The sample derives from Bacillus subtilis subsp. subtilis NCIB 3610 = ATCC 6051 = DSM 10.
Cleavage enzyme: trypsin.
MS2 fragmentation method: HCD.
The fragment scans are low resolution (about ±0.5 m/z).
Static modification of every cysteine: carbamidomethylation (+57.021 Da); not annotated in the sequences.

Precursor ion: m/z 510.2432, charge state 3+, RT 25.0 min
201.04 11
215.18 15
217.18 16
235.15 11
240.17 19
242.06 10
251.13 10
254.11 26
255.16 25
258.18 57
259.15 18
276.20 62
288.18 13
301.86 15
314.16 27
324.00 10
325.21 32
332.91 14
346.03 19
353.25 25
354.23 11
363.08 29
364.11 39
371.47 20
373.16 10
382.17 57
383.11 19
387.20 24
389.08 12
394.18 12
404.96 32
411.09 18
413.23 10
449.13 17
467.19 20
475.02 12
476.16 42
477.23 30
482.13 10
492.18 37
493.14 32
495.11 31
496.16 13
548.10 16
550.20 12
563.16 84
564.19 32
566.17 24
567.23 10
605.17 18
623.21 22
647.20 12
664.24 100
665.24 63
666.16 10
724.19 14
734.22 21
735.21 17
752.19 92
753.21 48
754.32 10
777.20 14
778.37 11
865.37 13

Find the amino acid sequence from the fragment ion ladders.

The precursor, m/z 510.2432 with charge state 3+, has neutral mass 1527.708 Da.

y ions read from the C-terminal end; the starting point is water plus a proton (19.018):
y2 276.20: +257.18 = a mass that would fit A + W, or C(+57.02) + P, or E + K/Q, or R + T
y3 404.96: +128.76 = E
y4 476.16: +71.20 = A
y5 563.16: +87.00 = S
y6 664.24: +101.08 = T
Going from the last y ion to the whole peptide (MH+): 864.48 = a gap (residues unknown)

Beginning at a proton (1.007), read the b ions from the N-terminus:
b? 382.17: +381.16 = a gap (residues unknown)
b? 495.11: +112.94 = L/I
b? 566.17: +71.06 = A
b? 623.21: +57.04 = G
b? 752.19: +128.98 = E
b? 865.37: +113.18 = L/I

So far the sequence reads [gap 381.16]LAGELTSAE[gap 257.18], with masses in place of the unread parts. Read L as L or I.

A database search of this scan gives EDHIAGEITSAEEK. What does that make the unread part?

381.16: EDH, 381.128 by calculation
257.18: EK, 257.138 by calculation
The peptide's calculated mass is 1527.705 Da.

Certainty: 0.99
Annotated peaks:
276.20  y2
404.96  y3
476.16  y4
563.16  y5
664.24  y6
389.08  y7 2+
482.13  y9 2+
382.17  b3
495.11  b4
566.17  b5
623.21  b6
752.19  b7
865.37  b8
647.20  y6-NH3
605.17  b6-H2O
734.22  b7-H2O
467.19  a4 or y13 3+
383.11  b3 13C
496.16  b4 13C
564.19  y5 13C
567.23  b5 13C
753.21  b7 13C